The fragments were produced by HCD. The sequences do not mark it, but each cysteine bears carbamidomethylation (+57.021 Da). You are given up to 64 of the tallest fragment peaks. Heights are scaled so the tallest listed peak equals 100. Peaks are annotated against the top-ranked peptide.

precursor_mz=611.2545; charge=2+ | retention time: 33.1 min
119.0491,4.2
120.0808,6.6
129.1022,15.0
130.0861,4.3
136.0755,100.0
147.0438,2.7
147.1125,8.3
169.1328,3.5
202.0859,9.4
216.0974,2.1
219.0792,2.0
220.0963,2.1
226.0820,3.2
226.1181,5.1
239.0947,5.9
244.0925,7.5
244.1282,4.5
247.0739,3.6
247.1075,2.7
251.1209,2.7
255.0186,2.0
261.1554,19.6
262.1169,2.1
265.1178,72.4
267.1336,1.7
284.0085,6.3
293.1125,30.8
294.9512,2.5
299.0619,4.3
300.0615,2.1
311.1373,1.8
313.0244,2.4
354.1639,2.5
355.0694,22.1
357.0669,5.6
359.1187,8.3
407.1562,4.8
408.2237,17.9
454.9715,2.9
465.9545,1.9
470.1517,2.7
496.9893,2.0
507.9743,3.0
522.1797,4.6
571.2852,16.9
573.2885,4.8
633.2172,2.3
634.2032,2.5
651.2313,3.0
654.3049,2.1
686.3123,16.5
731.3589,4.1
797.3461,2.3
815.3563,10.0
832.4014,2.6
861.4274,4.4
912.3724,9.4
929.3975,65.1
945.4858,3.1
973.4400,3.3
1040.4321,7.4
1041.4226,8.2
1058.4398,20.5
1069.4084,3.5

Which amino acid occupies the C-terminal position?
That is lysine (K).

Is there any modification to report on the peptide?
No, nothing to report.

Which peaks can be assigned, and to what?
y1 +K at 147.1125, y2 +N at 261.1554, y3 +F at 408.2237, y4 +Y at 571.2852, y5 +D at 686.3123, y6 +E at 815.3563, y7 +N at 929.3975, y8 +E at 1058.4398, b2 +YE at 293.1125, b3 +N at 407.1562, y1-18 at 129.1022, y1-17 at 130.0861, y2-17 at 244.1282, y6-18 at 797.3461, y7-17 at 912.3724, y8-18 at 1040.4321, y8-17 at 1041.4226, b5-18 at 633.2172, b5-17 at 634.2032, a2 at 265.1178, int EN-28 at 216.0974, int EN-18 at 226.0820, int EN at 244.0925, int FN at 262.1169, int YF at 311.1373, int NED at 359.1187, int NEDY at 522.1797, Imm-F at 120.0808, Imm-Y at 136.0755

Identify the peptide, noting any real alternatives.
- YENEDYFNK (confidence 0.99)